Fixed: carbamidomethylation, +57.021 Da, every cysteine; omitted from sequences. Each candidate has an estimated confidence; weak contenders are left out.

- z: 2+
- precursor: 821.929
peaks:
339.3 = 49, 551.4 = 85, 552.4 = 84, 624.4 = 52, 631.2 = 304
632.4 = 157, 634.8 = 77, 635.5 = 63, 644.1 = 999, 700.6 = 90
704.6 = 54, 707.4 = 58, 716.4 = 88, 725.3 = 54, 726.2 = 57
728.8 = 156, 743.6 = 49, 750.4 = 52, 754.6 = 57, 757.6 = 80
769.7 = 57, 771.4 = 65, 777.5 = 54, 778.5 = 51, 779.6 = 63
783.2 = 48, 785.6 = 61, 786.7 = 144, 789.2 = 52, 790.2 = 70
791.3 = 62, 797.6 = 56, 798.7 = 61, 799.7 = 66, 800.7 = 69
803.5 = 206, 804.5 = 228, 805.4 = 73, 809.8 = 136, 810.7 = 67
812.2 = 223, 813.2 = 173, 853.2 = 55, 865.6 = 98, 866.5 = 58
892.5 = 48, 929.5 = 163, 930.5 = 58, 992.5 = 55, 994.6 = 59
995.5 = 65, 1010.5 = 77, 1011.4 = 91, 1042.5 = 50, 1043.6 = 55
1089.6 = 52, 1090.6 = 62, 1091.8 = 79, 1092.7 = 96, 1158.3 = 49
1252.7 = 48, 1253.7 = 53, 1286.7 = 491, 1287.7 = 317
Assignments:
624.4 y5
929.5 y8 +GTF
1042.5 y9 +L
1286.7 y11 +PM(ox)
644.1 y11²⁺
700.6 y12²⁺ +I
339.3 b4-H2O
930.5 y8 iso1
1287.7 y11 iso1
Suggested sequence: GVSIPM(ox)LGTFTFTQK
ID confidence: confident, 99%
Modifications: oxidation on M6
Elemental formula: C75H119N17O22S
Theoretical neutral mass: 1641.8436 Da
Cleavages seen: 5 of 14
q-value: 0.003
Measured neutral mass: 1641.843 Da

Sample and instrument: The sample originates from Magallana gigas. The sample: material: gill mitochondria; extract: phosphoprotein-enriched mitochondrial proteins. Proteolytic enzyme: trypsin. Low-resolution MS/MS; allow 0.5 m/z on fragment masses.